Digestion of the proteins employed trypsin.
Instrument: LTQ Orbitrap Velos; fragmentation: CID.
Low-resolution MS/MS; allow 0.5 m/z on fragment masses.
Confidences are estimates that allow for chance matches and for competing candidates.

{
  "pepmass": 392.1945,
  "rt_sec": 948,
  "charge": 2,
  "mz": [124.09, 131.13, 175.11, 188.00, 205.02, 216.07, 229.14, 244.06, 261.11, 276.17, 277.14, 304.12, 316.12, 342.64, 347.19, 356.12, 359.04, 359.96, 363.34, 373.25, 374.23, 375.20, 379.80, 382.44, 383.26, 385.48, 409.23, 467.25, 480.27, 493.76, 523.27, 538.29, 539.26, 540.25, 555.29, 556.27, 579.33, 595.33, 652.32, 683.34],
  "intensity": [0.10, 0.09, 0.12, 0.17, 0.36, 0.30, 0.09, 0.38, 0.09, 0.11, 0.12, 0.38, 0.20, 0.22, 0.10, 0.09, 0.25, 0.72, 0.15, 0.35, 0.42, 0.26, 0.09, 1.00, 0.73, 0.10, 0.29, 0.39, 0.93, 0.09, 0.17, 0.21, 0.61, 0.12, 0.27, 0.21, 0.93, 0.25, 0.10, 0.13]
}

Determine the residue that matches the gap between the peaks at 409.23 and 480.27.
Peak-to-peak difference 71.04; matches alanine (A), residue mass 71.04.

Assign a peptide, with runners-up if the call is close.
GM(+15.99)VAYAR (confident, 99%)

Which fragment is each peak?
175.11 (y1); 409.23 (y3); 480.27 (y4); 579.33 (y5); 205.02 (b2); 304.12 (b3); 538.29 (b5); 229.14 (y2-NH3); 276.17 (a3); 347.19 (a4)

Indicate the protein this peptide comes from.
Transglutaminase-like domain-containing protein (CD630_11560, Q18B20), residues 351 to 357.